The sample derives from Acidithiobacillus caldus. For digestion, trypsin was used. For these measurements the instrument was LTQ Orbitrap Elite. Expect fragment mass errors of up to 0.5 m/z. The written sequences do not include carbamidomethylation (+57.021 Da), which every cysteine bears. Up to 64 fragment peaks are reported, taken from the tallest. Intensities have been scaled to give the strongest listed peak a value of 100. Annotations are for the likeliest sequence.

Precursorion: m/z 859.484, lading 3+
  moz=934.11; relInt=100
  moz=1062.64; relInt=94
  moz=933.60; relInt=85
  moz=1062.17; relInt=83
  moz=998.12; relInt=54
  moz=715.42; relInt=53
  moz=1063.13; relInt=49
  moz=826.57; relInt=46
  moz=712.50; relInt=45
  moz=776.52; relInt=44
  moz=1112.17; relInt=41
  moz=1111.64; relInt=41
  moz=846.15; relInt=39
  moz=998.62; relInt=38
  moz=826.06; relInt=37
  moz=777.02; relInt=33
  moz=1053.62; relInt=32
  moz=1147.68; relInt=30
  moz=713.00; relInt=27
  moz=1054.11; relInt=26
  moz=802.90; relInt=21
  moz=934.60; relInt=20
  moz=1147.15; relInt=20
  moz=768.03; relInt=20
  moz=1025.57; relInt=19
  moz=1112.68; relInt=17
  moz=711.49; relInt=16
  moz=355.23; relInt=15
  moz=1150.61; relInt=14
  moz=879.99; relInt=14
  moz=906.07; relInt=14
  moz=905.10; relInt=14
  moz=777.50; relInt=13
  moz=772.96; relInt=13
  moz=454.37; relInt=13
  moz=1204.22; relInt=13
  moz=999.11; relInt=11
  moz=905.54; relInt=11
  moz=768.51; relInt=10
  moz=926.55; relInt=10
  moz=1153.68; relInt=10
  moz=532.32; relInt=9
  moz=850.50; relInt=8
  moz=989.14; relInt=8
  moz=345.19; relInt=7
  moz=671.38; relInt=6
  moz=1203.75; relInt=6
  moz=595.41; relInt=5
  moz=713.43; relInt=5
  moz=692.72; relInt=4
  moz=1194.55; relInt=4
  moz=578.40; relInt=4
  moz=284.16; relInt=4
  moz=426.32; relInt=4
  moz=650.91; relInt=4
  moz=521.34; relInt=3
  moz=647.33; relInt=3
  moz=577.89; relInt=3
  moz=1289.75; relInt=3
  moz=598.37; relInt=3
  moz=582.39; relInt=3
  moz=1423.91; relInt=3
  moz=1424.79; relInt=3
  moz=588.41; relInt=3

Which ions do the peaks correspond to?
y6 (588.41), y10^2+ (521.34), y11^2+ +I (577.89), y14 +PGD (1423.91), y14^2+ (712.50), y15^2+ +Q (776.52), y16^2+ +V (826.06), y18^2+ +SA (905.10), y19^2+ +G (933.60), y20^2+ +E (998.12), y21^2+ +Q (1062.17), y22^2+ +V (1111.64), y23^2+ +A (1147.15), y24^2+ +L (1203.75), y24^3+ (802.90), b3 +AVL (284.16), b4 +A (355.23), b5 +V (454.37), b6 +Q (582.39), b7 +E (711.49), b10 +GSA (926.55), b11 +V (1025.57), b12 +Q (1153.68), y20-H2O^2+ (989.14), b14-H2O (1289.75), a5 (426.32), b8 or b16^2+ (768.51), y14 isotope (1424.79)

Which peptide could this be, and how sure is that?
AVLAVQEGSAVQPGDILARLPVGTSK
Posterior probability: 0.99

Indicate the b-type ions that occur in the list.
b3, b4, b5, b6, b7, b10, b11 and b12.

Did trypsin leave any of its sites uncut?
Cleavage was missed after R19, for a total of 1.

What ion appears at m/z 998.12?
m/z 998.12 is assigned as y20^2+, that is, the last 20 residues (EGSAVQPGDILARLPVGTSK), charge 2+.

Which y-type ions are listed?
y6, y10, y11, y14, y15, y16, y18, y19, y20, y21, y22, y23 and y24.